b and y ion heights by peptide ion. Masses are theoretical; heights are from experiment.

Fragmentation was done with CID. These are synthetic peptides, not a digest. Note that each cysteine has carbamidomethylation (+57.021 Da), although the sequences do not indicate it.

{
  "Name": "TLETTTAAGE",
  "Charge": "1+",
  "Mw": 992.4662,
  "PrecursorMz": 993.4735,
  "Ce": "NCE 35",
  "mass": [344.18, 445.23, 448.20, 546.28, 549.25, 647.32, 650.30, 718.36, 779.34, 789.40, 846.42],
  "h": [2, 2, 7, 4, 9, 15, 15, 41, 17, 100, 39],
  "ann": ["b3", "b4", "y5", "b5", "y6", "b6", "y7", "b7", "y8", "b8", "b9"]
}

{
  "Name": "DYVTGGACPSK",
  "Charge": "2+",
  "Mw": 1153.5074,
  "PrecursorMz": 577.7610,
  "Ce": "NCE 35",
  "mass": [234.14, 279.10, 331.20, 378.17, 438.72, 479.21, 491.23, 520.25, 536.24, 562.27, 593.26, 619.29, 664.29, 676.31, 777.36, 824.32, 876.42, 921.38, 1008.41],
  "h": [2, 46, 23, 43, 16, 29, 16, 1, 7, 5, 2, 17, 11, 47, 100, 23, 34, 1, 6],
  "ann": ["y2", "b2", "y3", "b3", "y9 2+", "b4", "y4", "y10 2+", "b5", "y5", "b6", "y6", "b7", "y7", "y8", "b8", "y9", "b9", "b10"]
}

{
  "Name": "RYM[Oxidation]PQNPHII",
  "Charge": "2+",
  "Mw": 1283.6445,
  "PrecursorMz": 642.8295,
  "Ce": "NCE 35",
  "mass": [245.19, 382.24, 403.68, 452.21, 467.21, 479.30, 520.74, 577.28, 593.34, 692.32, 806.36, 818.45, 903.41, 1040.47],
  "h": [1, 2, 3, 2, 8, 7, 100, 73, 1, 3, 20, 4, 1, 4],
  "ann": ["y2", "y3", "b6 2+", "b7 2+", "b3", "y4", "b8 2+", "b9 2+", "y5", "b5", "b6", "y7", "b7", "b8"]
}